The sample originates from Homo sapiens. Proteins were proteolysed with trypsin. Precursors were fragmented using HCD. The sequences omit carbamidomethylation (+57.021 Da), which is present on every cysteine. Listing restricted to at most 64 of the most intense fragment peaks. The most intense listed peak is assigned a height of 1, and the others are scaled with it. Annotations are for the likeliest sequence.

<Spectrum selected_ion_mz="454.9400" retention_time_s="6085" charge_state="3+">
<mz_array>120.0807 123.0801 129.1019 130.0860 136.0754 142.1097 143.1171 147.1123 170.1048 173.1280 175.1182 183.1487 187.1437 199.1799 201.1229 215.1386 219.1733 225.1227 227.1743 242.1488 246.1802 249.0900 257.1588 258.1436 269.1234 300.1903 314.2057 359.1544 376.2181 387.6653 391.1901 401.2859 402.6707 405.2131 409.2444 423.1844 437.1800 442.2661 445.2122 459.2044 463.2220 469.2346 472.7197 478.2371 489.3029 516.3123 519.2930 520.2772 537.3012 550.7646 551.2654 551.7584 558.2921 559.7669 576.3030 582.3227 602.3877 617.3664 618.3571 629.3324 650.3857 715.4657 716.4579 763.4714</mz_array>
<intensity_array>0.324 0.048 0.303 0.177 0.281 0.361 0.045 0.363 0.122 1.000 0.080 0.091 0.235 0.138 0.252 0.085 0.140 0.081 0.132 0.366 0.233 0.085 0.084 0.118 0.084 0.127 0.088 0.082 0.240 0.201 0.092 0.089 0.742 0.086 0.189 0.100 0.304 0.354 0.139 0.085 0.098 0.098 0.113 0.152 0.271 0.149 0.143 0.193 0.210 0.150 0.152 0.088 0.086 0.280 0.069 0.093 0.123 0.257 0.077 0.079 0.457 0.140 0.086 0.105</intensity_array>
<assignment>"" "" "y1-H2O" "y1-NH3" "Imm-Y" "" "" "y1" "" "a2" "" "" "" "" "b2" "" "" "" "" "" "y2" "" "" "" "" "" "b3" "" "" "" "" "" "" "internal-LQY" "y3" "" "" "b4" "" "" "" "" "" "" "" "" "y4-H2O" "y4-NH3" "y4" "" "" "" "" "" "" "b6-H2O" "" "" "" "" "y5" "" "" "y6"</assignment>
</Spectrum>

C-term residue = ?
The residue is lysine (K).

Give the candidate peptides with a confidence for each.
SLLQGTILQYVK [0.90]

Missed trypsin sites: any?
No, none.

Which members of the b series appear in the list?
b2, b3 and b4.

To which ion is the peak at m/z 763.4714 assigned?
Peak m/z 763.4714 -> y6: the last 6 residues (ILQYVK), charge 1+.